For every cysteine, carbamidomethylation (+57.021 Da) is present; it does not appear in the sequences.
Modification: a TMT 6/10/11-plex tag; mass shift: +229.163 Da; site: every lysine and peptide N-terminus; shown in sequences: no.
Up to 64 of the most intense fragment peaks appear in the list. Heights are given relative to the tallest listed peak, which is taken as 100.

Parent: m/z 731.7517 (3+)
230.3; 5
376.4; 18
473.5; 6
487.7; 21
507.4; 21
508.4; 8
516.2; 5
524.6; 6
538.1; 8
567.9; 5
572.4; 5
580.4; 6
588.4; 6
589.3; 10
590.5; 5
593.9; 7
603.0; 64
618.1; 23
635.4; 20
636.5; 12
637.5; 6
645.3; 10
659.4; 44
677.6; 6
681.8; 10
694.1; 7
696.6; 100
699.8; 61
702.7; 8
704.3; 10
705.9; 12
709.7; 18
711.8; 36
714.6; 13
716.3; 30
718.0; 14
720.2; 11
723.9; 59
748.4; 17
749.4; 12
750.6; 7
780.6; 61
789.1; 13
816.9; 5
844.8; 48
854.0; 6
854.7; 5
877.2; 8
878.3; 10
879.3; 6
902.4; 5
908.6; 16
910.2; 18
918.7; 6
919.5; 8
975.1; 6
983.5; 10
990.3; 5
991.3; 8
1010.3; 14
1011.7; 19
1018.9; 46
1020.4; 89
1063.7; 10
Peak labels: y1+ +K at 376.4, y2+ +M at 507.4, y3+ +Q at 635.4, y4+ +L at 748.4, y10++ at 854.0, y11++ +E at 918.7, b5++ at 538.1, b8++ +ELE at 723.9, b8-H2O++ at 714.6, y2+ iso1 at 508.4
Top hit: QEKETELELQMK (99%)
Chemical formula: C87[13C]12H168N19[15N]3O30S
Theoretical neutral mass: 2192.2331 Da
Error: +0.1 ppm
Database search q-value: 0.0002
Source protein: WD repeat-containing protein 75 (WDR75, Q8IWA0)
Residues: 409-420
Measured neutral mass: 2192.233 Da
Residues the ladder does not order: K3-T5, E6-E8

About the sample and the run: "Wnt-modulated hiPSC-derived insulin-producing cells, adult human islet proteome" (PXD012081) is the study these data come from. Taxonomy: Homo sapiens. Sample details: run type: fraction series; material: hiPSC-derived pancreatic endocrine cells and adult pancreatic islets (mixed in TMT pool); extract: basic pH reversed-phase peptide fraction. Proteins were cut into peptides with trypsin. MS2 spectra: CID, acquired on Orbitrap Fusion. Fragment tolerance: 0.5 m/z.